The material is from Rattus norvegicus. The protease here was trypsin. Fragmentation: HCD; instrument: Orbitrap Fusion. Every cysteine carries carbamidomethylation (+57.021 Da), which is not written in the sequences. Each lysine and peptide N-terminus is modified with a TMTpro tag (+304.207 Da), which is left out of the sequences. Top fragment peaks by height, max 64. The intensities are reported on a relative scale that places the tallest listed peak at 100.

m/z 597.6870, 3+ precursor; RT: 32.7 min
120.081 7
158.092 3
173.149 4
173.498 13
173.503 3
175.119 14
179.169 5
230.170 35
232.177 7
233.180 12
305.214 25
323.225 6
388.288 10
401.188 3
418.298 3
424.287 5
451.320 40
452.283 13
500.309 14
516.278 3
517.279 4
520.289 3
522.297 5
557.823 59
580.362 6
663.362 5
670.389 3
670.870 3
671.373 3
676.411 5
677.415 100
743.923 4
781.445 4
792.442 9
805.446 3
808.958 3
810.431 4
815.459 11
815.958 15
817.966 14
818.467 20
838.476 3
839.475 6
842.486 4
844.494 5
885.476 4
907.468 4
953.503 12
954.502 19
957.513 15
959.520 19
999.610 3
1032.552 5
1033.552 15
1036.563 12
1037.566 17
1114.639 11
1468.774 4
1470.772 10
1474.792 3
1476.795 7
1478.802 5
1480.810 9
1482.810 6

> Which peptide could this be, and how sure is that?
1. FKDDPEK, 99%

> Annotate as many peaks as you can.
120.08 = F immonium, 305.21 = intact tag, 424.29 = a1, 451.32 = y1, 452.28 = b1, 500.31 = b3^2, 557.82 = b4^2, 580.36 = y2, 663.36 = KDD internal, 670.39 = y6^2, 670.87 = b6^2, 671.37 = b6^2 iso1, 677.42 = y3, 792.44 = y4, 907.47 = y5, 999.61 = b3, 1114.64 = b4